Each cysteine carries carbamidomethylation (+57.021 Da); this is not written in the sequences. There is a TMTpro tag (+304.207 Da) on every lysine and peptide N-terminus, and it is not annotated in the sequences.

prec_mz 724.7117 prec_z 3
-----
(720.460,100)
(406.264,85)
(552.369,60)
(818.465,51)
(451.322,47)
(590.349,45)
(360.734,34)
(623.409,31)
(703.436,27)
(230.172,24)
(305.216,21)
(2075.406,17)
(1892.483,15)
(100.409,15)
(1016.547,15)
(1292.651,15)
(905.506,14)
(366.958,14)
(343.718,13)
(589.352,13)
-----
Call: TPSLDSEGSNCPATK 99%
Elemental formula: C78[13C]14H152N20[15N]4O33S
Protein: Agrin (Agrn, A2ASQ1)
Protein positions: 1002-1016
Species: Mus musculus
Observed mass: 2171.113 Da
Order taken from the database: P2-S3, E7-N10
Fragment matches: y4 (720.460), b1 (406.264), y2 (552.369), b5 (818.465), y1 (451.322), b3 (590.349), y4(2+) (360.734), y3 (623.409), b4 (703.436), whole tag (305.216), b10 (1292.651), b6 (905.506)

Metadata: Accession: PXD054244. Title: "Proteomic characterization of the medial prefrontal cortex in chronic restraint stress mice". Derived from Mus musculus. Sample conditions: material: medial prefrontal cortex. Peptides were produced with trypsin as the protease. The measurements were made on Orbitrap Fusion Lumos.